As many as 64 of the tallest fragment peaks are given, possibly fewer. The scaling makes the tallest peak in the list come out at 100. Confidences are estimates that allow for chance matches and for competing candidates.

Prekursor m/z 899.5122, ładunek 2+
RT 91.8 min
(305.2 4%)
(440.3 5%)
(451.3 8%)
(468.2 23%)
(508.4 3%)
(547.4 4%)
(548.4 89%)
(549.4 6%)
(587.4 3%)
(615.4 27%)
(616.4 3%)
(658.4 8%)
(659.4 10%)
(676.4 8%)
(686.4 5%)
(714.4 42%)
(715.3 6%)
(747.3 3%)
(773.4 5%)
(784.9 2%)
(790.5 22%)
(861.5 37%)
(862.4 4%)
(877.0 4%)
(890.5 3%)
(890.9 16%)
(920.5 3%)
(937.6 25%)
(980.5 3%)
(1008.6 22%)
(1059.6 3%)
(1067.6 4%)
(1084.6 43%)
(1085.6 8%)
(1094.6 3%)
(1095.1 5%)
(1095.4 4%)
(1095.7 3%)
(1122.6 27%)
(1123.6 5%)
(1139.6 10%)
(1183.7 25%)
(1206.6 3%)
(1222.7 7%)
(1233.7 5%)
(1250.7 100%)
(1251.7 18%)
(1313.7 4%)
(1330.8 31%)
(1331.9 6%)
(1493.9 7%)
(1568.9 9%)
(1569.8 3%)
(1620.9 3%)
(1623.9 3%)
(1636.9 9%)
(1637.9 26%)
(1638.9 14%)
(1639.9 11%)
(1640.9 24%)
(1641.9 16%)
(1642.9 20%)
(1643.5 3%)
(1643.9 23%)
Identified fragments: 451.3 = y_1 +K[TMTpro] | 548.4 = y_2 +P | 676.4 = y_3 +Q | 790.5 = y_4 +N | 937.6 = y_5 +F | 1084.6 = y_6 +F | 1183.7 = y_7 +V | 1330.8 = y_8 +F | 468.2 = b_1 +[TMTpro]-Y | 615.4 = b_2 +F | 714.4 = b_3 +V | 861.5 = b_4 +F | 1008.6 = b_5 +F | 1122.6 = b_6 +N | 1250.7 = b_7 +Q | 658.4 = y_3-H2O | 659.4 = y_3-NH3 | 920.5 = y_5-NH3 | 1067.6 = y_6-NH3 | 1313.7 = y_8-NH3 | 1233.7 = b_7-NH3 | 440.3 = a_1 | 587.4 = a_2 | 686.4 = a_3 | 980.5 = a_5 | 1094.6 = a_6 | 1222.7 = a_7 | 890.5 = parent-H2O²⁺ | 549.4 = y_2 13C | 616.4 = b_2 13C | 715.3 = b_3 13C | 862.4 = b_4 13C | 1085.6 = y_6 13C | 1123.6 = b_6 13C | 1251.7 = b_7 13C | 1331.9 = y_8 13C
Candidates: {"[TMTpro]-YFVFFNQPK[TMTpro]": 0.99}
Mods: a TMTpro tag on the N-terminus and a TMTpro tag on K9
Chemical formula: C77[13C]14H130N14[15N]4O19
Share of listed intensity explained: 73%
Protein: DUF124 domain-containing protein (KY5_5316, A0A291QFS8)
Residues: 53-61
Protein's organism: Streptomyces formicae
Measured neutral mass: 1797.010 Da

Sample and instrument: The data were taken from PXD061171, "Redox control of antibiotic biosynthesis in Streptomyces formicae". Derived from Streptomyces formicae. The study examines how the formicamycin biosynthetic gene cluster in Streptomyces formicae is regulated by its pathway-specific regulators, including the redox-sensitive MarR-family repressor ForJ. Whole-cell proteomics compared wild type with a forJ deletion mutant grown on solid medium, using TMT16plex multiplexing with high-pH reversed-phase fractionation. Conditions of this sample: material: whole-cell biomass; medium: SFM agar; time: 5 days growth. The peptides result from digestion with trypsin. Fragmentation was carried out by CID, with Orbitrap Eclipse as the instrument. Fragment masses are of low resolution, good to about 0.5 m/z.